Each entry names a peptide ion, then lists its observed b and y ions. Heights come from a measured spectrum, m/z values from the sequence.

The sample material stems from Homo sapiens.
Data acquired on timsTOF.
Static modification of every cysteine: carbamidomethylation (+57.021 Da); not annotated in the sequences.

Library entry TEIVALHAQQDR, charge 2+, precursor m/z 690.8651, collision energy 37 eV
productMz = 231.0975 I = 37 ann = b2+
productMz = 344.1816 I = 49 ann = b3+
productMz = 514.2872 I = 68 ann = b5+
productMz = 617.3002 I = 100 ann = y5+
productMz = 627.3712 I = 34 ann = b6+
productMz = 754.3591 I = 97 ann = y6+
productMz = 835.4672 I = 28 ann = b8+
productMz = 867.4431 I = 37 ann = y7+
productMz = 938.4803 I = 84 ann = y8+
productMz = 1037.5487 I = 28 ann = y9+
productMz = 1206.6113 I = 12 ann = b11+

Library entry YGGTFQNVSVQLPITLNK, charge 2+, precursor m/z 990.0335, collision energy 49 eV
productMz = 261.1557 I = 39 ann = y2+
productMz = 374.2398 I = 46 ann = y3+
productMz = 475.2875 I = 14 ann = y4+
productMz = 526.2296 I = 24 ann = b5+
productMz = 654.2882 I = 45 ann = b6+
productMz = 685.4243 I = 100 ann = y6+
productMz = 798.5084 I = 84 ann = y7+
productMz = 867.3995 I = 16 ann = b8+
productMz = 926.5670 I = 35 ann = y8+
productMz = 954.4316 I = 27 ann = b9+
productMz = 1025.6354 I = 23 ann = y9+
productMz = 1053.5000 I = 23 ann = b10+
productMz = 1112.6674 I = 26 ann = y10+
productMz = 1211.7358 I = 5 ann = y11+
productMz = 1325.7787 I = 18 ann = y12+

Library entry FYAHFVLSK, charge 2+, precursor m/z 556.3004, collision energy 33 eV
productMz = 347.2289 I = 37 ann = y3+
productMz = 446.2973 I = 68 ann = y4+
productMz = 519.2350 I = 62 ann = b4+
productMz = 593.3657 I = 77 ann = y5+
productMz = 666.3035 I = 100 ann = b5+
productMz = 730.4246 I = 52 ann = y6+
productMz = 765.3719 I = 80 ann = b6+
productMz = 801.4617 I = 17 ann = y7+
productMz = 878.4559 I = 37 ann = b7+
productMz = 964.5251 I = 28 ann = y8+

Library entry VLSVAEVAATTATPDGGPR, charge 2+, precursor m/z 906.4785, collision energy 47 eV
productMz = 300.1918 I = 32 ann = b3+
productMz = 386.2146 I = 76 ann = y4+
productMz = 470.2973 I = 41 ann = b5+
productMz = 598.2944 I = 31 ann = y6+
productMz = 599.3399 I = 59 ann = b6+
productMz = 698.4083 I = 50 ann = b7+
productMz = 699.3420 I = 31 ann = y7+
productMz = 769.4454 I = 29 ann = b8+
productMz = 770.3792 I = 28 ann = y8+
productMz = 840.4825 I = 65 ann = b9+
productMz = 871.4268 I = 63 ann = y9+
productMz = 972.4745 I = 100 ann = y10+
productMz = 1043.5116 I = 42 ann = y11+
productMz = 1114.5487 I = 65 ann = y12+
productMz = 1213.6172 I = 31 ann = y13+
productMz = 1413.6969 I = 11 ann = y15+

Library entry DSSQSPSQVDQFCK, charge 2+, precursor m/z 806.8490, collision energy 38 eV
productMz = 290.0983 I = 31 ann = b3+
productMz = 307.1435 I = 70 ann = y2+
productMz = 418.1569 I = 100 ann = b4+
productMz = 454.2119 I = 36 ann = y3+
productMz = 505.1889 I = 26 ann = b5+
productMz = 582.2704 I = 56 ann = y4+
productMz = 602.2416 I = 44 ann = b6+
productMz = 697.2974 I = 59 ann = y5+
productMz = 796.3658 I = 24 ann = y6+
productMz = 817.3323 I = 29 ann = b8+
productMz = 916.4007 I = 41 ann = b9+
productMz = 1011.4564 I = 19 ann = y8+
productMz = 1031.4276 I = 67 ann = b10+
productMz = 1108.5092 I = 9 ann = y9+
productMz = 1195.5413 I = 16 ann = y10+
productMz = 1323.5997 I = 42 ann = y11+

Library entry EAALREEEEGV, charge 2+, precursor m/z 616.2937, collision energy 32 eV
productMz = 175.1077 I = 75 ann = y2+
productMz = 304.1503 I = 15 ann = y3+
productMz = 433.1929 I = 46 ann = y4+
productMz = 541.3093 I = 39 ann = b5+
productMz = 670.3519 I = 53 ann = b6+
productMz = 799.3945 I = 41 ann = b7+
productMz = 847.3792 I = 72 ann = y7+
productMz = 928.4371 I = 100 ann = b8+
productMz = 960.4633 I = 57 ann = y8+
productMz = 1031.5004 I = 37 ann = y9+
productMz = 1057.4796 I = 33 ann = b9+
productMz = 1102.5375 I = 17 ann = y10+
productMz = 1114.5011 I = 55 ann = b10+

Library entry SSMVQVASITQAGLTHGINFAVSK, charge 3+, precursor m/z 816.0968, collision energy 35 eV
productMz = 306.1118 I = 69 ann = b3+
productMz = 405.1802 I = 34 ann = b4+
productMz = 533.2388 I = 97 ann = b5+
productMz = 537.2905 I = 53 ann = y10++
productMz = 622.3433 I = 8 ann = y12++
productMz = 632.3073 I = 49 ann = b6+
productMz = 657.8619 I = 81 ann = y13++
productMz = 703.3444 I = 62 ann = b7+
productMz = 721.8912 I = 37 ann = y14++
productMz = 772.4150 I = 47 ann = y15++
productMz = 828.9570 I = 44 ann = y16++
productMz = 872.4730 I = 54 ann = y17++
productMz = 907.9916 I = 52 ann = y18++
productMz = 957.5258 I = 100 ann = y19++
productMz = 1021.5551 I = 98 ann = y20++
productMz = 1022.0200 I = 50 ann = b20++
productMz = 1071.0894 I = 63 ann = y21++
productMz = 1107.0728 I = 34 ann = b22++

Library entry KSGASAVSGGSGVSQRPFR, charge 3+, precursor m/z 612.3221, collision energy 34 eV
productMz = 419.2401 I = 27 ann = y3+
productMz = 431.2249 I = 29 ann = b5+
productMz = 574.3020 I = 44 ann = y11++
productMz = 601.3304 I = 22 ann = b7+
productMz = 617.8180 I = 79 ann = y12++
productMz = 667.3522 I = 69 ann = y13++
productMz = 702.8707 I = 25 ann = y14++
productMz = 746.3868 I = 38 ann = y15++
productMz = 781.9053 I = 23 ann = y16++
productMz = 790.4318 I = 27 ann = y6+
productMz = 810.4161 I = 59 ann = y17++
productMz = 830.9237 I = 48 ann = b18++
productMz = 853.9321 I = 100 ann = y18++
productMz = 889.4374 I = 39 ann = b11+
productMz = 946.4589 I = 29 ann = b12+
productMz = 1234.6287 I = 24 ann = y12+

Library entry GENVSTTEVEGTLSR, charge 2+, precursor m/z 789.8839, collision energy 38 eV
productMz = 301.1143 I = 51 ann = b3+
productMz = 375.2350 I = 44 ann = y3+
productMz = 400.1827 I = 46 ann = b4+
productMz = 476.2827 I = 100 ann = y4+
productMz = 487.2147 I = 62 ann = b5+
productMz = 533.3042 I = 24 ann = y5+
productMz = 588.2624 I = 49 ann = b6+
productMz = 662.3468 I = 88 ann = y6+
productMz = 689.3101 I = 41 ann = b7+
productMz = 761.4152 I = 62 ann = y7+
productMz = 890.4578 I = 67 ann = y8+
productMz = 917.4211 I = 35 ann = b9+
productMz = 991.5055 I = 55 ann = y9+
productMz = 1092.5531 I = 34 ann = y10+
productMz = 1103.4851 I = 37 ann = b11+
productMz = 1179.5852 I = 13 ann = y11+
productMz = 1278.6536 I = 40 ann = y12+

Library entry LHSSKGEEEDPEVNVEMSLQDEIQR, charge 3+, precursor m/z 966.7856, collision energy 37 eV
productMz = 416.2616 I = 42 ann = y3+
productMz = 494.7565 I = 54 ann = y8++
productMz = 545.3042 I = 44 ann = y4+
productMz = 660.3311 I = 40 ann = y5+
productMz = 669.7941 I = 56 ann = b12++
productMz = 719.3282 I = 39 ann = b13++
productMz = 731.3538 I = 38 ann = y12++
productMz = 776.3497 I = 68 ann = b14++
productMz = 788.3897 I = 34 ann = y6+
productMz = 825.8839 I = 69 ann = b15++
productMz = 890.4052 I = 100 ann = b16++
productMz = 893.9356 I = 47 ann = y15++
productMz = 955.9255 I = 41 ann = b17++
productMz = 988.5058 I = 64 ann = y8+
productMz = 999.4415 I = 52 ann = b18++
productMz = 1112.4855 I = 33 ann = b10+
productMz = 1119.5463 I = 14 ann = y9+
productMz = 1120.0128 I = 39 ann = b20++
productMz = 1248.5889 I = 41 ann = y10+
productMz = 1347.6573 I = 18 ann = y11+